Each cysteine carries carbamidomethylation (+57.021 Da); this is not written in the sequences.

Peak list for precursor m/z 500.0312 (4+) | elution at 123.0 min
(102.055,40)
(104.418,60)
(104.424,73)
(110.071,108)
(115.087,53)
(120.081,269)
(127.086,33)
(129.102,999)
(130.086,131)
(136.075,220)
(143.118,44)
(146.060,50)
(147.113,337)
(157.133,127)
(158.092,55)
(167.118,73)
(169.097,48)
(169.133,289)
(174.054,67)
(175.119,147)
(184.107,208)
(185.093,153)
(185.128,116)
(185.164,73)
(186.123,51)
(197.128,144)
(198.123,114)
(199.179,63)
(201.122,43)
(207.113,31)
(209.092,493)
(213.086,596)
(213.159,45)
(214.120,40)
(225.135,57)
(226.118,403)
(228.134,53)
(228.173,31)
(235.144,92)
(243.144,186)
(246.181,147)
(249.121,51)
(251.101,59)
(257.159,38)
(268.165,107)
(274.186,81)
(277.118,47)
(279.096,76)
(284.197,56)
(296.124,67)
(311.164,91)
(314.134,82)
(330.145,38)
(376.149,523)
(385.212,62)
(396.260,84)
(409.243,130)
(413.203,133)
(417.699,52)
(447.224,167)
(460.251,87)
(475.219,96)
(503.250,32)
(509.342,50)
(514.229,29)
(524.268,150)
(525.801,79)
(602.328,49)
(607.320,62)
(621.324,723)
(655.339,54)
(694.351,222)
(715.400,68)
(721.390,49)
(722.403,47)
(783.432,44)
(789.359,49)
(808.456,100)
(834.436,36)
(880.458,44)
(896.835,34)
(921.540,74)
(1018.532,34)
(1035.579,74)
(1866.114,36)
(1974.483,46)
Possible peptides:
1. NKPSEVKPVALNVPDYVK (99%)
Elemental formula: C91H149N23O27; Mass error: -1.8 ppm; Cleavages seen: 11 of 17; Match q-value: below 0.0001; Source protein: Phosphoenolpyruvate carboxykinase [GTP] (pckG, Q7WJQ9); Residues: 2-19; Species: Bordetella bronchiseptica; Measured neutral mass: 1996.096 Da
Peak annotations: 102.055 E immonium, 129.102 y(1)-18, 130.086 y(1)-17, 136.075 Y immonium, 147.113 y(1), 214.120 b(4)^2, 225.135 b(2)-18, 226.118 b(2)-17, 243.144 b(2), 246.181 y(2), 268.165 int(PVA), 284.197 int(VAL), 296.124 int(PSE-18), 311.164 y(5)^2, 314.134 int(PSE), 376.149 int(PDY), 396.260 int(KPVA), 409.243 y(3), 413.203 int(PSEV), 475.219 int(VPDY), 524.268 y(4), 525.801 b(10)^2, 621.324 y(5), 655.339 b(6), 783.432 b(7), 834.436 y(7)

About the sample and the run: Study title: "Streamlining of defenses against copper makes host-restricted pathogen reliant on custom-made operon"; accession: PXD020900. Organism: Bordetella bronchiseptica. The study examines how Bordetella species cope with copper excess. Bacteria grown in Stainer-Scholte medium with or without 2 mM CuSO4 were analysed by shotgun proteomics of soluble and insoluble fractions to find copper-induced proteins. Conditions of this sample: material: cells; medium: Stainer-Scholte medium. The peptides come from proteins digested with trypsin. Instrument of acquisition: Q Exactive.